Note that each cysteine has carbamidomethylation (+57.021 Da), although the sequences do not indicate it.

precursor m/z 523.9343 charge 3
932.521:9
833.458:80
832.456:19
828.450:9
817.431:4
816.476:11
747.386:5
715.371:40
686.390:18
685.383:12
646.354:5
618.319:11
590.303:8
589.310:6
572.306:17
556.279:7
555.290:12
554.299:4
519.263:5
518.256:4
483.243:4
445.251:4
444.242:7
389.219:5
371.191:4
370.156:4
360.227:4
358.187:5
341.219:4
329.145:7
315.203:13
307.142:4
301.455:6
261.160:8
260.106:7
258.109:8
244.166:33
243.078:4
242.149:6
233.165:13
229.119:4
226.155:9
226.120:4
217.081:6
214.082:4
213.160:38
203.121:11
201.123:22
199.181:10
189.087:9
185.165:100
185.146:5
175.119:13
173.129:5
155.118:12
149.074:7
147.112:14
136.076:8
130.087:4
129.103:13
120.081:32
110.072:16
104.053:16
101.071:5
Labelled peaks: [(175.119, "y1 +R"), (618.319, "y6"), (715.371, "y7 +P"), (358.187, "y7(2+)"), (828.450, "y8 +L"), (260.106, "b2 +MQ"), (590.303, "y11-18(2+)"), (243.078, "b2-17"), (518.256, "p-17(3+)"), (101.071, "Q immonium"), (104.053, "M immonium"), (110.072, "H immonium")]
Possible sequences:
* MQIMTHLPGAISDR (90%)
Theoretical neutral mass: 1568.7803 Da; Error: +0.5 ppm; Bonds covered: 5 of 13; Precursor neutral mass: 1568.781 Da

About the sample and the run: Sample: Sus scrofa domesticus. The protease here was trypsin. These are HCD spectra acquired on Q Exactive HF.